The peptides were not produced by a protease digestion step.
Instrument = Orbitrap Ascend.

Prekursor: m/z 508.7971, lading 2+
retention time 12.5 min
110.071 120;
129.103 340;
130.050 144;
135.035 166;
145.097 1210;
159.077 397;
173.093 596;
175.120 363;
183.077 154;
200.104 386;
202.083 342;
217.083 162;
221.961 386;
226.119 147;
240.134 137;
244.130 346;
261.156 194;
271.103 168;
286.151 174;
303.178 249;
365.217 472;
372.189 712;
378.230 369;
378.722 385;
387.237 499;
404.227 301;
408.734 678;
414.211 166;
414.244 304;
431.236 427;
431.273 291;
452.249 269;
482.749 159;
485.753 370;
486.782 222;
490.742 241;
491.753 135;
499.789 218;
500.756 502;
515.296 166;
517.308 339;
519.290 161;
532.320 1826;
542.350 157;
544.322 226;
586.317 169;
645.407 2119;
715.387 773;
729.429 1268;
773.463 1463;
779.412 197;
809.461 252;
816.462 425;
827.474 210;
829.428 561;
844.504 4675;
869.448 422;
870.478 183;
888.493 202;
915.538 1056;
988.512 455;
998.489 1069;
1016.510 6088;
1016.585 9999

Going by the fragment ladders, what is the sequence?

With a charge of 2+, the precursor at m/z 508.7971 amounts to 1015.580 Da as a neutral molecule.

Reading from the C-terminal end, the y series starts at water plus a proton (19.018):
y? 431.273: +412.255 = a gap of unknown composition
y? 532.320: +101.047 = T
y? 645.407: +113.087 = L/I
y? 773.463: +128.056 = Q
y? 844.504: +71.041 = A
y? 915.538: +71.034 = A
MH+ minus the last y ion: 101.05 = T

With a proton (1.007) as the starting point, the b ladder from the N-terminus reads:
b2 173.093: +172.086 = perhaps A + T (order unknown)
b3 244.130: +71.037 = A
b4 372.189: +128.059 = Q
b6 586.317: +214.128 = perhaps L/I + T (order unknown)
b8 870.478: +284.161 = perhaps Q + R (order unknown)
Step from the last b ion to MH+ less water: 128.10 = K

Partial sequence: TAAQLT[284.161]K. L stands for leucine or isoleucine, which have the same mass.

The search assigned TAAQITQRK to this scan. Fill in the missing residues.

- QR: calculated 284.160, observed 284.161
Total: 1015.577 Da calculated, 1015.580 Da from the precursor.

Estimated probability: 0.99
Annotation:
y1-H2O	129.103
a2	145.097
b2	173.093
b3-H2O	226.119
b3	244.130
b4	372.189
y6-H2O 2+	378.230
y6-NH3 2+	378.722
y6 2+	387.237
y3-NH3	414.244
y3	431.273
p-H2O 2+	499.789
y4-NH3	515.296
y4	532.320
b6	586.317
y5	645.407
y6	773.463
y7-NH3	827.474
y7	844.504
b8	870.478
y8	915.538
p	1016.585
Apparently also in the isolation window: DANGNIQQR (2+, m/z 508.25): y1 175.120, y2 303.178, y3 431.236, y4 544.322, y6 715.387, y7 829.428